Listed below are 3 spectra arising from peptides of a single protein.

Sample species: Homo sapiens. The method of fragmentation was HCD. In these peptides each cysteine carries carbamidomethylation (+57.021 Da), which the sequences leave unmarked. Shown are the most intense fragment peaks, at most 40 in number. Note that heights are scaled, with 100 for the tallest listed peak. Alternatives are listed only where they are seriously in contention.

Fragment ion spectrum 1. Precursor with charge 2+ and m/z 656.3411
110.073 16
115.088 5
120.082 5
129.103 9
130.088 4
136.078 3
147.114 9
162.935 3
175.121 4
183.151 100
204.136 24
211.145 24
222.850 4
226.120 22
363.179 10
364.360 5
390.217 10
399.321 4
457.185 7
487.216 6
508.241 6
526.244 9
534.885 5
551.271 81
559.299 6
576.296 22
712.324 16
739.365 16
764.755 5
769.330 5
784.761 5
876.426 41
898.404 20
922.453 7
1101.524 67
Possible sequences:
1) PIPQHYWWGK - near certain, 99%
Marked peaks: {"110.073": "H immonium", "129.103": "y1-H2O", "130.088": "y1-NH3", "136.078": "Y immonium", "147.114": "y1", "183.151": "a2", "204.136": "y2", "211.145": "b2", "226.120": "int(PQ)", "363.179": "int(PQH)", "390.217": "y3", "487.216": "int(HYW)", "526.244": "int(PQHY)", "551.271": "y8++", "576.296": "y4", "712.324": "int(PQHYW)", "739.365": "y5", "876.426": "y6", "898.404": "int(PQHYWW)", "922.453": "b7", "1101.524": "y8"}

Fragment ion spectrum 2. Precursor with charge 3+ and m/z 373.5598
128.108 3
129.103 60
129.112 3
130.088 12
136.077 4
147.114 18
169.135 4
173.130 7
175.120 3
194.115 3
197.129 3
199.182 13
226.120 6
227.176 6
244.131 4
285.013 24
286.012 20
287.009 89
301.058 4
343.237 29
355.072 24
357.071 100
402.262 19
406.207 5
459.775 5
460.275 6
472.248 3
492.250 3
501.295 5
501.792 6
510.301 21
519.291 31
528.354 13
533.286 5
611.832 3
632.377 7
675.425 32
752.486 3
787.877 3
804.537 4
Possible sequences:
1) VTDKFGKPVK - near certain, 99%
Marked peaks: {"129.103": "y1-H2O", "130.088": "y1-NH3", "147.114": "y1", "173.130": "a2", "343.237": "y3", "402.262": "y7++", "459.775": "y8++", "492.250": "int(TDKF)", "501.295": "y9-H2O++", "501.792": "y9-NH3++", "510.301": "y9++", "528.354": "y5", "675.425": "y6"}

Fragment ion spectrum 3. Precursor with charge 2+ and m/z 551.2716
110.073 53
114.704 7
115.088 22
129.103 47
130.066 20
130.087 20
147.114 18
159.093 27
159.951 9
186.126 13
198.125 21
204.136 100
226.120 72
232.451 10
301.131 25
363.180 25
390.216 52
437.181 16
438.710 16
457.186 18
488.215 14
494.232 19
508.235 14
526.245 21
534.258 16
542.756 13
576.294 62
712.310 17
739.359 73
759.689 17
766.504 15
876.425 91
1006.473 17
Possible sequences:
1) PQHYWWGK - near certain, 99%
Marked peaks: {"110.073": "H immonium", "129.103": "y1-H2O", "130.087": "y1-NH3", "147.114": "y1", "159.093": "W immonium", "186.126": "y2-H2O", "198.125": "a2", "204.136": "y2", "226.120": "b2", "301.131": "int(HY)", "363.180": "b3", "390.216": "y3", "438.710": "y6++", "494.232": "y7-NH3++", "508.235": "b4-H2O", "526.245": "b4", "542.756": "parent-NH3++", "576.294": "y4", "739.359": "y5", "876.425": "y6"}

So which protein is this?
Carboxypeptidase Z (CPZ, Q66K79).

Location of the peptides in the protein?
PIPQHYWWGK (347-356), PQHYWWGK (349-356), VTDKFGKPVK (510-519).

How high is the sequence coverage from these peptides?
Residue count: 20 covered of 652 total (3%).